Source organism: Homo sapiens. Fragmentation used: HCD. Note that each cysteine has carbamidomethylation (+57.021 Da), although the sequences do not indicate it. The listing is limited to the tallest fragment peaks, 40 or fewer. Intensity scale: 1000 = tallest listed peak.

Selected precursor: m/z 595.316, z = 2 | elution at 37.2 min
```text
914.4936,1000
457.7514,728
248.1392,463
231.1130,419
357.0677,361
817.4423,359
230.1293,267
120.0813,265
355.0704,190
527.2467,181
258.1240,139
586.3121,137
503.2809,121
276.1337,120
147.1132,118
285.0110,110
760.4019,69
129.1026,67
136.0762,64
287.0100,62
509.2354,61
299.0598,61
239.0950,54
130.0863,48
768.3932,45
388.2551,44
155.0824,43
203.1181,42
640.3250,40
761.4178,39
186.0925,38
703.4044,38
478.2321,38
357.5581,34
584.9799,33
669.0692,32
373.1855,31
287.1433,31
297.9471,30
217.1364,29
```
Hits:
* QFPGGSIDLQK | secure, 99%
PTMs: none
Theoretical neutral mass: 1188.6139 Da
Intensity explained: 64%
Protein match: Ethylmalonyl-CoA decarboxylase (ECHDC1, Q9NTX5)
Position in protein: 49-59
Taxon: Homo sapiens
Observed mass: 1188.617 Da
What each peak is: 120.0813 is Imm-F; 129.1026 is y1-H2O; 130.0863 is y1-NH3; 147.1132 is y1; 155.0824 is int. PG; 248.1392 is a2; 258.1240 is b2-H2O; 276.1337 is b2; 373.1855 is b3; 388.2551 is y3; 457.7514 is y9^2+; 503.2809 is y4; 527.2467 is int. PGGSID; 586.3121 is precursor-H2O^2+; 703.4044 is y6; 817.4423 is y8; 914.4936 is y9